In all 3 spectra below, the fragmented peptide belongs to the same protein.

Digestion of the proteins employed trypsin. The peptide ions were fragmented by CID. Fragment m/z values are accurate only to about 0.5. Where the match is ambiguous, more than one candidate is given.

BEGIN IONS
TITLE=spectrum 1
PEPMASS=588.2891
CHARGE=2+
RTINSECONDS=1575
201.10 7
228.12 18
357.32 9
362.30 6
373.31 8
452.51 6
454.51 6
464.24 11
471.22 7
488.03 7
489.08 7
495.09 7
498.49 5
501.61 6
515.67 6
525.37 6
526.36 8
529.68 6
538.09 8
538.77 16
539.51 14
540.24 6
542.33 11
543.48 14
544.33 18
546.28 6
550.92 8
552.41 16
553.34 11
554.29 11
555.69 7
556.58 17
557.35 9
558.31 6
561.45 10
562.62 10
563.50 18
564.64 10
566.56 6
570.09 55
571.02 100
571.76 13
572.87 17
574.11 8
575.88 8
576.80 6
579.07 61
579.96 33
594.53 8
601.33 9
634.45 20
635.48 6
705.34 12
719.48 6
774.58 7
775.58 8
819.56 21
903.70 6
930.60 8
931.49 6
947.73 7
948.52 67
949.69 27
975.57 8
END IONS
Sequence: VQENAAVDMAK (near certain, 99%)
Ions assigned: {"201.10": "y2-NH3", "228.12": "b2", "357.32": "b3", "464.24": "y4", "471.22": "b4", "525.37": "b5-NH3", "538.77": "y10 2+", "542.33": "b5", "546.28": "y5-NH3", "563.50": "y5", "579.07": "precursor-H2O 2+", "634.45": "y6", "635.48": "y6 M+1", "705.34": "y7", "819.56": "y8", "948.52": "y9", "949.69": "y9 M+1"}

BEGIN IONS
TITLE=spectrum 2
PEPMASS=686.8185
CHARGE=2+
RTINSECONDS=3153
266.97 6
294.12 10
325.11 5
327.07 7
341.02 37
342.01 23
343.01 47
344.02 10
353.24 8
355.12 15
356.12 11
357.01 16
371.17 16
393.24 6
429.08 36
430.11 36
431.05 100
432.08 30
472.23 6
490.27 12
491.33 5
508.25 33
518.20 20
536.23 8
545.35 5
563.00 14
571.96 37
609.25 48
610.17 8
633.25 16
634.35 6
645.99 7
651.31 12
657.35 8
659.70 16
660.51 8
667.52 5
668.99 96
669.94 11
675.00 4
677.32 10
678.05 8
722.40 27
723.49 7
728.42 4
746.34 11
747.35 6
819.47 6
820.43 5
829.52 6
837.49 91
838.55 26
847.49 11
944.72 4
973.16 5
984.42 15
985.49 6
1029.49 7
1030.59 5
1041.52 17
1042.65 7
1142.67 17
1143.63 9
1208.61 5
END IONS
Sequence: ETTGFDLTDVM[+15.9949]K (near certain, 99%)
Ions assigned: {"294.12": "y2", "371.17": "b4-H2O", "393.24": "y3", "490.27": "y4-H2O", "508.25": "y4", "518.20": "b5-H2O", "536.23": "b5", "563.00": "y10-H2O 2+", "571.96": "y10 2+", "609.25": "y5", "610.17": "y5 M+1", "633.25": "b6-H2O", "634.35": "b6-H2O M+1", "651.31": "b6", "678.05": "precursor-H2O 2+", "722.40": "y6", "723.49": "y6 M+1", "746.34": "b7-H2O", "819.47": "y7-H2O", "837.49": "y7", "838.55": "y7 M+1", "847.49": "b8-H2O", "984.42": "y8", "985.49": "y8 M+1", "1041.52": "y9", "1042.65": "y9 M+1", "1142.67": "y10", "1143.63": "y10 M+1", "1208.61": "b11-H2O"}

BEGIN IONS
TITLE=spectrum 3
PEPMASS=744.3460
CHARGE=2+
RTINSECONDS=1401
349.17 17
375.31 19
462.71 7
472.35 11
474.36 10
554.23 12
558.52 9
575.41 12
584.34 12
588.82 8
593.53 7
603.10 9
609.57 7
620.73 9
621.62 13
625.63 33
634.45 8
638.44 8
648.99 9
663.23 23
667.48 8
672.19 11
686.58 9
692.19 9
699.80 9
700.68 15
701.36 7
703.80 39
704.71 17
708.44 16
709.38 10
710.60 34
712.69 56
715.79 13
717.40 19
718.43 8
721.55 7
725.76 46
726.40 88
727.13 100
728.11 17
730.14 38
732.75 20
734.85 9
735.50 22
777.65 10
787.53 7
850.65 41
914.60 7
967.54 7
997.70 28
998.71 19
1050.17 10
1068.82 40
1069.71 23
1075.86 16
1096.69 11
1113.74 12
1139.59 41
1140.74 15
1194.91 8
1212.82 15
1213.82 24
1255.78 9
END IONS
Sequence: YGQAAM[+15.9949]TQM[+15.9949]VVEK (near certain, 99%)
Ions assigned: {"349.17": "b3", "375.31": "y3", "474.36": "y4 or b5-NH3", "621.62": "y5", "634.45": "y11 2+", "638.44": "b6", "663.23": "y12 2+", "721.55": "b7-H2O", "735.50": "precursor-H2O 2+", "850.65": "y7", "997.70": "y8", "998.71": "y8 M+1", "1068.82": "y9", "1069.71": "y9 M+1", "1113.74": "b10", "1139.59": "y10", "1140.74": "y10 M+1", "1212.82": "b11"}

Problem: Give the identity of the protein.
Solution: Flotillin (SAMN02745229_00320, A0A1M5QHN4, Butyrivibrio fibrisolvens).

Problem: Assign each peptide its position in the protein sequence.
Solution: VQENAAVDMAK (152-162), YGQAAMTQMVVEK (399-411), ETTGFDLTDVMK (461-472).

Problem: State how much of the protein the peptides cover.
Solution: 36 of the 499 residues, or 7%.